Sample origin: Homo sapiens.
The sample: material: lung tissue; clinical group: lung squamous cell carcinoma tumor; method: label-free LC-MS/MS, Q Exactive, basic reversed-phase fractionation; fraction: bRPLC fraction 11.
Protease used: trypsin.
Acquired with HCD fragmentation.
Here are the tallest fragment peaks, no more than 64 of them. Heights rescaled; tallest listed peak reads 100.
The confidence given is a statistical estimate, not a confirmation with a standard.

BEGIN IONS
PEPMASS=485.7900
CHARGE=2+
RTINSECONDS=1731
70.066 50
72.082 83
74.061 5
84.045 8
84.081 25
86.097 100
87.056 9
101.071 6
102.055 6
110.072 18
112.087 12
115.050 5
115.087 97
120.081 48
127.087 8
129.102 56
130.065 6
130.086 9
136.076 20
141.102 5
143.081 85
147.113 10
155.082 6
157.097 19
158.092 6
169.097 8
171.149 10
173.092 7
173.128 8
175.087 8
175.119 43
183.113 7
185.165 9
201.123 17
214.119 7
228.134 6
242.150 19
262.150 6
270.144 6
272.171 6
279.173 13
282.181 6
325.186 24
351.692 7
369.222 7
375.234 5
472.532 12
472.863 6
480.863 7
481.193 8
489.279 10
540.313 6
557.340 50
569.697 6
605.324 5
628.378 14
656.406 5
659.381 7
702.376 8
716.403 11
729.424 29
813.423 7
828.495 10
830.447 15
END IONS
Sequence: (carb)-VVTAPATIR
Assignment confidence: firm, 98%
Modifications: carbamylation on the N-terminus | Elemental formula: C42H75N13O13 | Precursor mass error: +4.9 ppm | Backbone bonds with an ion: 5 of 8 | From protein: Matrix-remodeling-associated protein 5 (MXRA5, Q9NR99) | Measured neutral mass: 969.565 Da
Assigned peaks: y1 +R 175.12; y5 557.34; y5^2+ 279.17; y6 +A 628.38; y7 +T 729.42; y8 +V 828.50; b1 +(carb)-V 143.08; b2 +V 242.15; y1-NH3 158.09; y5-NH3 540.31; b3-H2O 325.19; a1 115.09; internal AP-CO 141.10; internal TA-H2O 155.08; internal AP 169.10; internal TA 173.09; internal VT-CO 173.13; internal VT-H2O 183.11; internal VT 201.12; internal TAP 270.14; imm(P) 70.07; imm(V) 72.08; imm(T) 74.06; imm(L/I) 86.10; imm(R-NH3) 112.09